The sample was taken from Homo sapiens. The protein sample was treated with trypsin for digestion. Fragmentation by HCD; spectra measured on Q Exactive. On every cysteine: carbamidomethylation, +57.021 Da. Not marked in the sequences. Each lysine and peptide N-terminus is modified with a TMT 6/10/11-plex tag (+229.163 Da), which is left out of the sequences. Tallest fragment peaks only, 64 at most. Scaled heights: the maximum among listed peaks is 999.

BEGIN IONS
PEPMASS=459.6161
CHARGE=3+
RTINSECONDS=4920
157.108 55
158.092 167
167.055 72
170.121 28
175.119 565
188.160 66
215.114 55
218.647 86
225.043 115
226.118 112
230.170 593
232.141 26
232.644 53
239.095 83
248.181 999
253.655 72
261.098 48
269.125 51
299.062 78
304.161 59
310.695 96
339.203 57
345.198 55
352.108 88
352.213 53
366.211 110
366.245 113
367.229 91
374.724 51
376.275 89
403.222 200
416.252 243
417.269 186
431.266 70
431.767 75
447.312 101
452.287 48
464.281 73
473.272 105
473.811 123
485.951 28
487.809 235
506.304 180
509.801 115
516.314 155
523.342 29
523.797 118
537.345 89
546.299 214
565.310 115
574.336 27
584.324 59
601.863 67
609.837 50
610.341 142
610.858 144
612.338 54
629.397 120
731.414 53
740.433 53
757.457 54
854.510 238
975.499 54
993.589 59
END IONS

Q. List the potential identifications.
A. HRPQLLVER
Match probability: 0.99

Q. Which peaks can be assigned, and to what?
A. 230.170 = intact tag, 175.119 = y1, 854.510 = y7, 487.809 = b6++, 506.304 = b2-NH3, 158.092 = y1-NH3, 516.314 = y4, 629.397 = y5, 366.211 = b4-NH3++, 310.695 = b3++, 367.229 = b1, 537.345 = b7++, 431.767 = b5++ isotope, 253.655 = b2-NH3++, 431.266 = b5++, 601.863 = b8++, 304.161 = y2, 993.589 = y8-NH3, 339.203 = int(PQL), 157.108 = y1-H2O, 757.457 = y6, 740.433 = y6-NH3, 731.414 = b4-NH3, 374.724 = b4++, 452.287 = int(PQLL)